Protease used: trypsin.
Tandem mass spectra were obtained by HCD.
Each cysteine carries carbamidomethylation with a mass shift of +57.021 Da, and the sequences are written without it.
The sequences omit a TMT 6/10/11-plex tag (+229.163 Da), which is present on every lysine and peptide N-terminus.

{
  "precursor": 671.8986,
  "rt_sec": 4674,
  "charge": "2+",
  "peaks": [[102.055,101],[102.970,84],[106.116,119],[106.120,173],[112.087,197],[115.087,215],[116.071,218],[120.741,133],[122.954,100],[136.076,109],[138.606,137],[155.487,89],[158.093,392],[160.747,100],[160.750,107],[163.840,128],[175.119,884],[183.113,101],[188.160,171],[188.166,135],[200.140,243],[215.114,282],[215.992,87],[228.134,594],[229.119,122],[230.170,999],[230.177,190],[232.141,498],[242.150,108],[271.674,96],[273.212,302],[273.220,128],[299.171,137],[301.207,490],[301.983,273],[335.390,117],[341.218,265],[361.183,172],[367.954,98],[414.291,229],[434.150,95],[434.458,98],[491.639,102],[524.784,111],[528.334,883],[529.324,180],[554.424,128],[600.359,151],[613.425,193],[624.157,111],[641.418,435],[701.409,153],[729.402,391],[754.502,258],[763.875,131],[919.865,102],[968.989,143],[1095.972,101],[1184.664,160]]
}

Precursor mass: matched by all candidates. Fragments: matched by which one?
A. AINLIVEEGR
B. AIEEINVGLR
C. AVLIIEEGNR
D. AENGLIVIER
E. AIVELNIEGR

AINLIVEEGR, candidate A. The matched b and y ions number 8 for A, 3 for B, 2 for C, 2 for D and 5 for E.

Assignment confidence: 99%
Peak identities:
Imm-E 102.06
Imm-R-17 112.09
y1-17 158.09
y1 175.12
y2-17 215.11
tag ion 230.17
y2 232.14
a1 273.21
b1 301.21
INL internal 341.22
y3 361.18
b2 414.29
b3 528.33
a4 613.43
b4 641.42
b5 754.50